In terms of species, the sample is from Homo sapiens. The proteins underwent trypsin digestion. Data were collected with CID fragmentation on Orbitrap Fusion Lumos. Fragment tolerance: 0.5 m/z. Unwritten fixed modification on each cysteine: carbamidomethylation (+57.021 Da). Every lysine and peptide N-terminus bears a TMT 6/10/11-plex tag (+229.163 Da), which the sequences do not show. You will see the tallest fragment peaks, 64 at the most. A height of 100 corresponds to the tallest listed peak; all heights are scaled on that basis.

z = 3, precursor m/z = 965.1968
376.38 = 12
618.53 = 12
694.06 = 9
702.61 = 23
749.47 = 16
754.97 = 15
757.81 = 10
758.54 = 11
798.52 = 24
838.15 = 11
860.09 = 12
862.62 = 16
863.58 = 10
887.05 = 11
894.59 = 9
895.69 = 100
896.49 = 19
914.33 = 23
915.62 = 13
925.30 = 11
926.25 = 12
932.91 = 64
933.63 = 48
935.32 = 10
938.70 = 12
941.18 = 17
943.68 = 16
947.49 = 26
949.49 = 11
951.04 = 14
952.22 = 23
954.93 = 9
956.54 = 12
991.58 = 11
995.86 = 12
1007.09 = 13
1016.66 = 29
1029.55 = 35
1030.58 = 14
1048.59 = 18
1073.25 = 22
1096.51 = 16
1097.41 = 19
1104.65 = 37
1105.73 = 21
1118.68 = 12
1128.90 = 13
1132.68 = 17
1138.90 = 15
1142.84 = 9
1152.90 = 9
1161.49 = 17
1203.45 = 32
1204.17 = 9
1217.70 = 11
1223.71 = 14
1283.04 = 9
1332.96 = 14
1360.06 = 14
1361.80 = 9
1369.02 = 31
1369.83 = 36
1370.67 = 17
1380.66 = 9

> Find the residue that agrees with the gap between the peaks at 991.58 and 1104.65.
The gap equals 113.07 and corresponds to leucine or isoleucine (L/I), which has a residue mass of 113.08.

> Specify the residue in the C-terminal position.
Lysine (K).

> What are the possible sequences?
TELEVLDKQCDLEIMEIK
P(correct): 0.99

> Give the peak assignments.
y1+ +K 376.38
y3+ +EI 618.53
y4+ +M 749.47
y5+ +I 862.62
y6+ +E 991.58
y7+ +L 1104.65
y11++ 932.91
y14++ +VLD 1096.51
y15++ +E 1161.49
y16++ +L 1217.70
b7+ 1029.55
b8++ +K 694.06
b9++ +Q 757.81
b10++ +C 838.15
b11++ +D 895.69
b12++ +L 952.22
b13++ +E 1016.66
b14++ +I 1073.25
b15++ +M 1138.90
b16++ +E 1203.45
b8-NH3+ 1369.83
y5+ isotope 863.58
b7+ isotope 1030.58
y7+ isotope 1105.73
b8-NH3+ isotope 1370.67

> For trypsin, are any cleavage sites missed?
The number of missed sites is 1: after K8.

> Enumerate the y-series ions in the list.
y1, y3, y4, y5, y6, y7, y11, y14, y15 and y16.

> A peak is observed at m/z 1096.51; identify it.
m/z 1096.51 = y14++; the last 14 residues (VLDKQCDLEIMEIK), charge 2+.

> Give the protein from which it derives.
Intersectin-2 (ITSN2, Q9NZM3), residues 521 to 538.